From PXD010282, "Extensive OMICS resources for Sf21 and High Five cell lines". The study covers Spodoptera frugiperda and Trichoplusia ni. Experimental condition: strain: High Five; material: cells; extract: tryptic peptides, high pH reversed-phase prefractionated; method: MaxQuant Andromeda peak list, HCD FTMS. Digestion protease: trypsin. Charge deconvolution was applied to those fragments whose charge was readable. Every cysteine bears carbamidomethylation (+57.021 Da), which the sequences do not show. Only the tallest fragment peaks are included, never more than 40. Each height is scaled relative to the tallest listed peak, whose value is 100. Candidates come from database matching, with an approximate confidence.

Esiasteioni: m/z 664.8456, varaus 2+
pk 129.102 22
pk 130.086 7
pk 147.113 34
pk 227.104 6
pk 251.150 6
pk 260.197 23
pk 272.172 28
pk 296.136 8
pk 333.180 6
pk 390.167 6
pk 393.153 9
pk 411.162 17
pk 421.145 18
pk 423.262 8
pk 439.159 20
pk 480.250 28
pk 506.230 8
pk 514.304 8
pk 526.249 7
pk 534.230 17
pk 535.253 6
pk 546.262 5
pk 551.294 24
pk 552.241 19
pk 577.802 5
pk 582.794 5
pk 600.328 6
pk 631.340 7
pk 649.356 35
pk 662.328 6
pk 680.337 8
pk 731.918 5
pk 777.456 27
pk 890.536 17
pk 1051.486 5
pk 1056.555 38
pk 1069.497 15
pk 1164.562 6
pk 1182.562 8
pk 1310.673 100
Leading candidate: EGDHLKPEYLK
How sure: 0.99
Theoretical neutral mass: 1327.6772 Da
Precursor error: -0.4 ppm
Cleavages seen: 8 of 10
Observed mass: 1327.677 Da
Order not shown by the fragments: G2-D3, P7-E8
Explained peaks: y1-H2O at 129.102 | y1-NH3 at 130.086 | y1 at 147.113 | int PE at 227.104 | int HL at 251.150 | y2 at 260.197 | int PEY at 390.167 | a4 at 411.162 | b4-H2O at 421.145 | y3 at 423.262 | b4 at 439.159 | y8^2 at 514.304 | b9-H2O^2 at 526.249 | b5-H2O at 534.230 | b9^2 at 535.253 | b5 at 552.241 | b10-H2O^2 at 582.794 | y10^2 at 600.328 | y5-H2O at 631.340 | y5 at 649.356 | b6-H2O at 662.328 | b6 at 680.337 | y6 at 777.456 | y7 at 890.536 | b9-H2O at 1051.486 | b9 at 1069.497 | b10-H2O at 1164.562